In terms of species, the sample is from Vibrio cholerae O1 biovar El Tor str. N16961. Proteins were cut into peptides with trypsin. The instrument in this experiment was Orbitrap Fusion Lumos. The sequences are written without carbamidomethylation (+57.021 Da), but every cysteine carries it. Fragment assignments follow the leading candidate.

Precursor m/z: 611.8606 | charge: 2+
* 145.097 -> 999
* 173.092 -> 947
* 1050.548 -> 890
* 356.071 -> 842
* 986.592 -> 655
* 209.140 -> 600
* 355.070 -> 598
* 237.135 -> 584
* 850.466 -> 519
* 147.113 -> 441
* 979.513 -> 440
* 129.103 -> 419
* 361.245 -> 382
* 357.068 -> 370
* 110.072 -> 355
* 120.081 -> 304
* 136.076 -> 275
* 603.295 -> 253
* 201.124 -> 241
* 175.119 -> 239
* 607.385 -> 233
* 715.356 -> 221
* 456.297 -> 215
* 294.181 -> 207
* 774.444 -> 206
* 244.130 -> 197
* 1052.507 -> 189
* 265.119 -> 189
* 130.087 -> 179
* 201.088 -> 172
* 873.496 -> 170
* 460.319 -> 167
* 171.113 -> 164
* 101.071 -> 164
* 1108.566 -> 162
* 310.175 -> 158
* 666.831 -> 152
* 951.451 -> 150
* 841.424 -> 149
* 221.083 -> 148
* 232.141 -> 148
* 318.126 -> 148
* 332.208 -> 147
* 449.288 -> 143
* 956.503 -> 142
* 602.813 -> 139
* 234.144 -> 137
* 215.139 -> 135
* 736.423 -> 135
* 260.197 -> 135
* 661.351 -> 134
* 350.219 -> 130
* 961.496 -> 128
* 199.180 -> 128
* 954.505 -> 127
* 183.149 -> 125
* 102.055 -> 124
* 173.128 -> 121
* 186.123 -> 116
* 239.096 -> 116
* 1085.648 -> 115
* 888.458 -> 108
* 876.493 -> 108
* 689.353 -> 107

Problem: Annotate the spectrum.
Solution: 147.113 -> y1, 234.144 -> y2, 661.351 -> y7, 774.444 -> y8, 873.496 -> y9, 986.592 -> y10, 1085.648 -> y11, 237.135 -> b2, 350.219 -> b3, 449.288 -> b4, 876.493 -> b9, 129.103 -> y1-H2O, 130.087 -> y1-NH3, 332.208 -> b3-H2O, 209.140 -> a2, 110.072 -> imm H

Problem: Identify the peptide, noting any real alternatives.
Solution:
1. HVLVIGADALSK 99%
Probable second peptide in the scan: TAAENEFVTLK [z=2] - 173.092 -> b2, 244.130 -> b3, 260.197 -> y2, 361.245 -> y3, 607.385 -> y5, 736.423 -> y6, 850.466 -> y7, 979.513 -> y8, 1050.548 -> y9